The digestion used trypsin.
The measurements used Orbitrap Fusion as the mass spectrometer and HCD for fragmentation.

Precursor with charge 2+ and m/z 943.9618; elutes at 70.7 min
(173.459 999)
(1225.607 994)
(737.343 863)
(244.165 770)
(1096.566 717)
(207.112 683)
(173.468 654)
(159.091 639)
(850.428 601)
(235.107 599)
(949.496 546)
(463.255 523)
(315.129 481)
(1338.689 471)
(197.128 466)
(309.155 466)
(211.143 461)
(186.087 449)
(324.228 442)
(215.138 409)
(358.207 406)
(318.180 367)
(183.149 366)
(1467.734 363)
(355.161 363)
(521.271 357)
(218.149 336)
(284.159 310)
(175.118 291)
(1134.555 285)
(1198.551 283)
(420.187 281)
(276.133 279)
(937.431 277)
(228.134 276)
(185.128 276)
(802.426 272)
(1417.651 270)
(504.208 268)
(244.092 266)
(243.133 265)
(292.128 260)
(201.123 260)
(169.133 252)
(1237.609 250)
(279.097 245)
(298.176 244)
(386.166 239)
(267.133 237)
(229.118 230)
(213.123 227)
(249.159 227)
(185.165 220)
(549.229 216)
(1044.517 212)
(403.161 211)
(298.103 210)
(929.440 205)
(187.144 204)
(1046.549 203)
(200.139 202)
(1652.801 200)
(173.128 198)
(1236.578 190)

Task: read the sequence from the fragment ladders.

The precursor ion (m/z 943.9618, charge 2+) has a neutral mass of 1885.909 Da.

y series, reading in from the C-terminus, initial value water plus a proton (19.018):
y2 244.165: +225.147 = a gap consistent with K + P
y3 358.207: +114.042 = N
y4 521.271: +163.064 = Y
y6 737.343: +216.072 = a gap consistent with D + T, or E + S
y7 850.428: +113.085 = L/I
y8 949.496: +99.068 = V
y9 1096.566: +147.070 = F
y10 1225.607: +129.041 = perhaps E
y11 1338.689: +113.082 = L/I
y12 1467.734: +129.045 = E
y14 1652.801: +185.067 = a gap consistent with A + N, or G + Q
Subtract the last y ion from the whole peptide (MH+): 234.12 = a gap consistent with A + Y, or F + S, or H + P

The b-ion series, read from the N-terminus, with a start of 1.007 (one proton):
b2 235.107: +234.100 = a gap consistent with A + Y, or F + S, or H + P
b3 292.128: +57.021 = G
b4 420.187: +128.059 = Q
b5 549.229: +129.042 = E
b(n) 1237.609: +688.380 = an unassigned stretch

The complement of y 737.343 lies 87.03 from b 1237.609: S
The complement of y 521.271 lies 129.04 from b 1237.609: E

Result: {234.100}GQEL{129.041}FVLSEYN{225.147}, incomplete where a mass is shown. Read L as L or I.

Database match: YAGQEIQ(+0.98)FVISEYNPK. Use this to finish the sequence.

The gap of 234.100 is YA, calculated 234.100.
The gap of 129.041 is Q(+0.98), calculated 129.043.
The gap of 225.147 is PK, calculated 225.148.
Total: 1885.910 Da calculated, 1885.909 Da from the precursor.

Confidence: 99%
Peak annotations:
244.17 y(2)
358.21 y(3)
521.27 y(4)
737.34 y(6)
850.43 y(7)
949.50 y(8)
1096.57 y(9)
1225.61 y(10)
1338.69 y(11)
1467.73 y(12)
1652.80 y(14)
235.11 b(2)
292.13 b(3)
420.19 b(4)
549.23 b(5)
1237.61 b(11)
403.16 b(4)-NH3
207.11 a(2)
315.13 internal GQE
386.17 internal AGQE
504.21 internal EYNP